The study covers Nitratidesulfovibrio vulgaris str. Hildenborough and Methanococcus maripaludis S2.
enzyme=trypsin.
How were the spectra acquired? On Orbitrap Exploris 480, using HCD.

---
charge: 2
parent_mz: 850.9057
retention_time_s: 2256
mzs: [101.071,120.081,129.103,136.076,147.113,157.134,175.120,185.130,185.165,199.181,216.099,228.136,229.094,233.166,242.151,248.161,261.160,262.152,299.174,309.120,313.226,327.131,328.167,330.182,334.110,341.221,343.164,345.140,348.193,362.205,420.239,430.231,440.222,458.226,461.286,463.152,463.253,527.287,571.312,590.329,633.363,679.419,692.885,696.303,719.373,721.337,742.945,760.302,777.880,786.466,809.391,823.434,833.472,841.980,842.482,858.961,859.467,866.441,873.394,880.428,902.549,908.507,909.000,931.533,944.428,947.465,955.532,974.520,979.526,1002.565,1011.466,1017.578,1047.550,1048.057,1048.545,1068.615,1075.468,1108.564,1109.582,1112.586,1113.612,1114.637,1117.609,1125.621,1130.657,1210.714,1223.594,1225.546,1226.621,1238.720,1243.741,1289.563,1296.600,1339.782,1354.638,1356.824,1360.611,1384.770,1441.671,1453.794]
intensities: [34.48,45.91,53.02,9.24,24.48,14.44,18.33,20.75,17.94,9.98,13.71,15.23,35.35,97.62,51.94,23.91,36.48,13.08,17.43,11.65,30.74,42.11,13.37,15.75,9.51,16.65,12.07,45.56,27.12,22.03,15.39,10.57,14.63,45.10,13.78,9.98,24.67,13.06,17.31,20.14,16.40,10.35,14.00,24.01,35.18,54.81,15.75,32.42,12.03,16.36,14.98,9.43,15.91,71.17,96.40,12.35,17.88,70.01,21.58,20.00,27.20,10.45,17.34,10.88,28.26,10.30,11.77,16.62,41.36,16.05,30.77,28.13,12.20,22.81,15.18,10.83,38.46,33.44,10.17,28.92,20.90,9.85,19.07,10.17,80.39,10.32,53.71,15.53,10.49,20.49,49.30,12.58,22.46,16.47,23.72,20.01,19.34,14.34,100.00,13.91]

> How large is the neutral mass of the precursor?
A neutral mass of 1699.797 Da follows from (m/z − 1.00728) × 2.

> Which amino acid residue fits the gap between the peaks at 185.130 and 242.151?
Peak-to-peak difference 57.021; matches glycine (G), residue mass 57.021.

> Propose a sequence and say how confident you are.
1) IAGVADVMALGM(+15.99)DM(+15.99)FK: 90%

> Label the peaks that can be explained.
mz,ion
147.113,y(1)
760.302,y(6)
873.394,y(7)
944.428,y(8)
1075.468,y(9)
1289.563,y(11)
1360.611,y(12)
185.130,b(2)
242.151,b(3)
341.221,b(4)
527.287,b(6)
129.103,y(1)-H2O
696.303,y(6)-CH4SO
809.391,y(7)-CH4SO
880.428,y(8)-CH4SO
1011.466,y(9)-CH4SO
1296.600,y(12)-CH4SO
1441.671,y(13)-H2O
721.337,y(13)-H2O^2
157.134,a(2)
313.226,a(4)
120.081,imm. F

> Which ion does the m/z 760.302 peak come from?
The peak at m/z 760.302 belongs to y(6), i.e. the last 6 residues (GMDMFK), charge 1+.

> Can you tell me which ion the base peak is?
The annotation at m/z 1441.671 is y(13)-H2O, which stands for the last 13 residues (VADVMALGMDMFK), charge 1+ after loss of water.